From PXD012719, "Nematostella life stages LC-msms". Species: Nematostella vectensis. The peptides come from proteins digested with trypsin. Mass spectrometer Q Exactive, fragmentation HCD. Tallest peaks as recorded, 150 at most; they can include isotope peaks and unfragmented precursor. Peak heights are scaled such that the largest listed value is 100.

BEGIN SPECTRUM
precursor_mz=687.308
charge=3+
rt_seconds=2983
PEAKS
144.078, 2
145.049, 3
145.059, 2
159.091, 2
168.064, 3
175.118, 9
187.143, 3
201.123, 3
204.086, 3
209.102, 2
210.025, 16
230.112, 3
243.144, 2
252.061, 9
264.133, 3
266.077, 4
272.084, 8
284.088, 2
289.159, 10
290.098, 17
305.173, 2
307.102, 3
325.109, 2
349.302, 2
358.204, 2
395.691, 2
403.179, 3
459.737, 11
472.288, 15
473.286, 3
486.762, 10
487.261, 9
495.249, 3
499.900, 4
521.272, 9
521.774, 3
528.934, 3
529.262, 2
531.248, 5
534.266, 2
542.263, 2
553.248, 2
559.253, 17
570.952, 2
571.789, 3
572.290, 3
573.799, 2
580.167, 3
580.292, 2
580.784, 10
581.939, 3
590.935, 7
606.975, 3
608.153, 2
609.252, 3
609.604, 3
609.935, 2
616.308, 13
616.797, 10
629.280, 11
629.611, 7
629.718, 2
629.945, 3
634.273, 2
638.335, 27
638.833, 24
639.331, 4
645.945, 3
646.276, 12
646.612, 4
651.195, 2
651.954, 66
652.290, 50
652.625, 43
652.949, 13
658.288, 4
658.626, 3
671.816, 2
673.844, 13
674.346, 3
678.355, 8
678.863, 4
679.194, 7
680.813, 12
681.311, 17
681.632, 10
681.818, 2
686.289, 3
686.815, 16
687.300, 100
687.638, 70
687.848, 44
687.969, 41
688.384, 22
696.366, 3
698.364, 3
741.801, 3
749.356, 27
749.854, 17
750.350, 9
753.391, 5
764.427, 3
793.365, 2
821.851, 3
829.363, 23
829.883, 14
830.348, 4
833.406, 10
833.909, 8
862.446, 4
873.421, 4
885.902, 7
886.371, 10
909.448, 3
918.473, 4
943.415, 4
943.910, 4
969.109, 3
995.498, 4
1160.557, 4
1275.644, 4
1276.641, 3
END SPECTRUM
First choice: SSDLC[Carbamidomethyl]HEGIVGDRSEENR
Confidence: confident, 99%
Modified residues: carbamidomethylation on C5
Intensity explained: 40%
Bond coverage: 13 of 17
Residues whose order the peaks leave open: G8-I9, V10-D12, S14-E15
Assigned peaks: [(687.30, "precursor^3+"), (687.64, "precursor^3+ isotope"), (687.97, "precursor^3+ 2nd isotope"), (749.36, "y13^2+"), (829.36, "y14^2+"), (290.10, "b3"), (749.85, "y13^2+ isotope"), (681.31, "precursor-H2O^3+"), (616.31, "y11^2+"), (680.81, "y12^2+"), (629.28, "y16^3+"), (289.16, "y2"), (681.63, "precursor-NH3^3+"), (886.37, "b16^2+"), (175.12, "y1"), (750.35, "y13^2+ 2nd isotope"), (272.08, "b3-H2O"), (629.61, "y16^3+ isotope"), (885.90, "y15^2+"), (531.25, "y9^2+"), (943.91, "b17^2+ isotope"), (943.42, "b17^2+"), (658.29, "y17^3+"), (629.95, "y16^3+ 2nd isotope"), (658.63, "y17^3+ isotope"), (403.18, "b4"), (821.85, "b15^2+"), (395.69, "y6^2+"), (634.27, "y5"), (671.82, "y12-H2O^2+")]